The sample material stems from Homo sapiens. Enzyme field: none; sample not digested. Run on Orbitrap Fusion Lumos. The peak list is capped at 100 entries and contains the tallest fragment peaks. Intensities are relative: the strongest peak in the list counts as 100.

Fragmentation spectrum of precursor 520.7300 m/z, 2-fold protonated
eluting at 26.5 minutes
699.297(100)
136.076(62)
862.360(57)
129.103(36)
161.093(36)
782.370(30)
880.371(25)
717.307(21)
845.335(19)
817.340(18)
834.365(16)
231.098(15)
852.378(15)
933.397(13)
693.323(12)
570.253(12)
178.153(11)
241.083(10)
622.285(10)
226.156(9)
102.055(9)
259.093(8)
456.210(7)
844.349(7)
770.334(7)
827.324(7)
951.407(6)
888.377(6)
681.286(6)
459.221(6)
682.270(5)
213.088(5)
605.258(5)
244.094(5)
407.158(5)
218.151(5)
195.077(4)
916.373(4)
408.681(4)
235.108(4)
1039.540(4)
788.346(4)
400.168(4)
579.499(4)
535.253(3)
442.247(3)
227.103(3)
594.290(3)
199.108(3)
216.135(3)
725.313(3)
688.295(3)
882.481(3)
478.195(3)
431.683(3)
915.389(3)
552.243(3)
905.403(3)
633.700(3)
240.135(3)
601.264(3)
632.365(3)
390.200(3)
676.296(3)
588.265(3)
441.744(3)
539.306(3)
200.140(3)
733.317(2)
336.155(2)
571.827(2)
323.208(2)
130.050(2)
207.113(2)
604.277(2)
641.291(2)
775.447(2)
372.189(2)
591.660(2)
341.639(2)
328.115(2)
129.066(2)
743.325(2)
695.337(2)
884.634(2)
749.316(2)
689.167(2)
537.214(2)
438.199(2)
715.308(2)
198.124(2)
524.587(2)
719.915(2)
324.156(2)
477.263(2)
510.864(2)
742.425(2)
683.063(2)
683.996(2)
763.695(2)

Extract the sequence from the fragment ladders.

The precursor has m/z 520.7300 and charge 2+, which gives a neutral mass of 1039.445 Da.

y series, read from the C-terminus, beginning at water plus a proton (19.018):
y2 161.093: +142.075 = possibly A + A
y3 324.156: +163.063 = Y
y(n) 695.337: +371.181 = a gap that this step does not resolve
y(n) 782.370: +87.033 = S
Subtracting the last y ion from MH+: 258.08 = possibly E + E

b-ion ladder, read starting at the N-terminus, from a single proton (1.007):
b2 259.093: +258.086 = possibly E + E
b(n) 588.265: +329.172 = a gap that this step does not resolve
b(n) 717.307: +129.042 = E
b(n) 880.371: +163.064 = Y
b(n) 951.407: +71.036 = A
Delta (MH+ - H2O - last b): 71.04 = A

Given the precursor mass, the b ion at 588.265 and the y ion at 695.337 break bonds that are 242.14 apart: a gap that could be E + L/I, or K + N

Partial sequence: [258.086]S[242.14]EYAA.

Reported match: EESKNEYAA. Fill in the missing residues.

- EE: calculated 258.085, observed 258.086
- KN: calculated 242.138, observed 242.14
Calculated mass 1039.446 Da; observed 1039.445 Da.

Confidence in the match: 99%
What each peak is:
b6-H2O 699.297
Y immonium 136.076
b7-H2O 862.360
y2 161.093
y7 782.370
b7 880.371
b6 717.307
a2 231.098
a7 852.378
b8-H2O 933.397
b5-H2O 570.253
b2-H2O 241.083
a1 102.055
b2 259.093
y8++ 456.210
b8 951.407
internal ESKN 459.221
internal NE 244.094
internal NEY 407.158
internal YA 235.108
internal KNEY 535.253
internal SK 216.135
internal NEYA 478.195
b7-H2O++ 431.683
b5 588.265
internal YA-CO 207.113
internal KNE 372.189
b3-H2O 328.115
y6 695.337
internal SK-H2O 198.124
y3 324.156